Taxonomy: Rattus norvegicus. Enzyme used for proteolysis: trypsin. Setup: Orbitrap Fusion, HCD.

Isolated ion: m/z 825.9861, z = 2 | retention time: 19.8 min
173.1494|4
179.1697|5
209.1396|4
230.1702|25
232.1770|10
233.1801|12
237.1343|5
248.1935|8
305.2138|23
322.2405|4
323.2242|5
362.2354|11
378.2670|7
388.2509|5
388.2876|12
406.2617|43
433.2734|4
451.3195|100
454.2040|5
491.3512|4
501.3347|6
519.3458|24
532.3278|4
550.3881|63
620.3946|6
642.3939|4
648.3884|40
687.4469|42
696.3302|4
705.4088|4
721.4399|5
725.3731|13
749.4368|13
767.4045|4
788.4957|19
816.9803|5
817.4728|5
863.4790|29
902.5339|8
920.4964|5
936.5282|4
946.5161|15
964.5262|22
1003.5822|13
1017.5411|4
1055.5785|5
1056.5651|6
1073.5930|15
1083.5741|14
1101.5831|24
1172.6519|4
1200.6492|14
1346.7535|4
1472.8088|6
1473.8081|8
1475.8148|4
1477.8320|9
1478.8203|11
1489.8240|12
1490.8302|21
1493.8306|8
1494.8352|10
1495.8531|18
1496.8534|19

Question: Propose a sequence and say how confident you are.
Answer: [TMTpro]-TLETNTHVK[TMTpro] (99%)

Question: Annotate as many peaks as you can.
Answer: 451.32 y1 | 550.39 y2 | 687.45 y3 | 788.50 y4 | 902.53 y5 | 1003.58 y6 | 406.26 b1 | 519.35 b2 | 648.39 b3 | 749.44 b4 | 863.48 b5 | 964.53 b6 | 1101.58 b7 | 1200.65 b8 | 501.33 b2-H2O | 946.52 b6-H2O | 1083.57 b7-H2O | 378.27 a1 | 491.35 a2 | 620.39 a3 | 721.44 a4 | 936.53 a6 | 1073.59 a7 | 1172.65 a8 | 816.98 p-H2O++ | 817.47 p-NH3++ | 209.14 HV-CO internal | 237.13 HV internal | 454.20 TNTH internal | 305.21 whole tag

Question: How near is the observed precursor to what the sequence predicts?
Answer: Calculated m/z 825.9872 implies an error of -1.3 ppm.